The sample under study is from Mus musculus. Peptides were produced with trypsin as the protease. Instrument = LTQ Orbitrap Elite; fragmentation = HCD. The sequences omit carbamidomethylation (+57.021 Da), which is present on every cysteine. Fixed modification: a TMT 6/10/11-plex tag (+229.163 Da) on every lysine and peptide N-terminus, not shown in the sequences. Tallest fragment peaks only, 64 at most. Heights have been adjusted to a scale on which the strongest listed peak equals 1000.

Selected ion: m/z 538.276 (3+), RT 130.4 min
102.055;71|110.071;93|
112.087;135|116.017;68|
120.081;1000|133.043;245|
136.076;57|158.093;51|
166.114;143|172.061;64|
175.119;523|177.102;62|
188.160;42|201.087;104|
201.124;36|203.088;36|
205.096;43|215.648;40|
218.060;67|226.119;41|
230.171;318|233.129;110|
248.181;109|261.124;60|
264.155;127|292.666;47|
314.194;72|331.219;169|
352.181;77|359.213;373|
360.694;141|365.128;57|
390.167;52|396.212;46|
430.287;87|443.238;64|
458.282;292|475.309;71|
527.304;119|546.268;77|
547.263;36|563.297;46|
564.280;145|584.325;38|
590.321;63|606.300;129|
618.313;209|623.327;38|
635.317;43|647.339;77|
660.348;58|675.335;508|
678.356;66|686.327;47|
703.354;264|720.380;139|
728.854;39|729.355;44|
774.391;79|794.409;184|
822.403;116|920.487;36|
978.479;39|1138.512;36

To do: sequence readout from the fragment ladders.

With m/z 538.276 and charge 3+, the precursor has a neutral mass of 1611.806 Da.

The y ions, taken from the C-terminus, build up from water plus a proton (19.018):
y1 175.119: +156.101 = R
y2 331.219: +156.100 = R
y4 623.327: +292.108 = possibly E + Y
y5 720.380: +97.053 = P
The gap from the last y ion to the whole peptide (MH+) is 892.43, which corresponds to a gap of unknown composition

b series, read from the N-terminus, beginning at a proton (1.007):
b1 359.213: +358.206 = E with the terminal +229.16
b2 458.282: +99.069 = V
b3 618.313: +160.031 = C(+57.02)
b4 675.335: +57.022 = G
b5 822.403: +147.068 = F

Joining the ladders at b 822.403 and y 720.380: 71.04 = A

These steps get as far as EVCGFAP<gap 292.108>RR, leaving the gaps open.

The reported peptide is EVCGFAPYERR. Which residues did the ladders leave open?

Gap 292.108 -> YE (292.106)
Its calculated mass is 1611.803 Da, and the precursor gives 1611.806.

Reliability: 0.99
Annotation: 102.055 imm(E) | 112.087 imm(R-NH3) | 120.081 imm(F) | 133.043 imm(C(cam)) | 136.076 imm(Y) | 158.093 y1-NH3+ | 166.114 y2++ | 175.119 y1+ | 177.102 internal GF-CO | 205.096 internal GF | 218.060 internal CG | 230.171 intact tag | 233.129 internal PY-CO | 261.124 internal PY | 314.194 y2-NH3+ | 331.219 y2+ | 352.181 y5-NH3++ | 359.213 b1+ | 360.694 y5++ | 365.128 internal CGF | 390.167 internal PYE | 396.212 y6++ | 430.287 a2+ | 443.238 y3-NH3+ | 458.282 b2+ | 546.268 internal PYER | 590.321 a3+ | 606.300 y4-NH3+ | 618.313 b3+ | 623.327 y4+ | 647.339 a4+ | 675.335 b4+ | 703.354 y5-NH3+ | 720.380 y5+ | 774.391 y6-NH3+ | 794.409 a5+ | 822.403 b5+ | 978.479 y8-NH3+ | 1138.512 y9-NH3+